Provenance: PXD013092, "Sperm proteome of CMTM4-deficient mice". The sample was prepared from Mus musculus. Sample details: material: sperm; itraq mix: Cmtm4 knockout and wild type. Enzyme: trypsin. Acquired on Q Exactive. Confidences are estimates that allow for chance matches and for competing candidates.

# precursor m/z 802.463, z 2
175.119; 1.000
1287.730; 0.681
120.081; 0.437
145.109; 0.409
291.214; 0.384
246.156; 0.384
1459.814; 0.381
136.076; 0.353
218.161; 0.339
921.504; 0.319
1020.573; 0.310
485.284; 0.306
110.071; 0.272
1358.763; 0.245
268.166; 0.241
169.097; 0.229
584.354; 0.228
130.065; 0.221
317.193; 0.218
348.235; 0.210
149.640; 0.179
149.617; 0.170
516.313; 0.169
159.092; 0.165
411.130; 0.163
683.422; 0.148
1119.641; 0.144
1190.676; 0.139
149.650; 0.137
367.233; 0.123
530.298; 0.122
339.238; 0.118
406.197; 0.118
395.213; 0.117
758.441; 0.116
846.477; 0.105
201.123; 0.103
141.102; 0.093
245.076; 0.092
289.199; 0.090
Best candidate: [iTRAQ4plex]-TAPAVVYIEILDR
How sure: almost certain, 99%
PTMs: an iTRAQ 4-plex tag on the N-terminus | Bond coverage: 9 of 12 | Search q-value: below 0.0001 | From protein: Serine protease HTRA2, mitochondrial (Htra2, Q9JIY5)
Peak annotations: 136.076 -> imm. Y, 141.102 -> internal AP-CO, 145.109 -> cleaved tag, 169.097 -> internal AP, 175.119 -> y1, 218.161 -> a1, 246.156 -> b1, 268.166 -> internal PAV, 289.199 -> a2, 317.193 -> b2, 367.233 -> internal PAVV, 406.197 -> internal YIE, 485.284 -> b4, 516.313 -> y4, 530.298 -> internal PAVVY, 584.354 -> b5, 683.422 -> b6, 758.441 -> y6, 846.477 -> b7, 921.504 -> y7, 1020.573 -> y8, 1119.641 -> y9, 1190.676 -> y10, 1287.730 -> y11, 1358.763 -> y12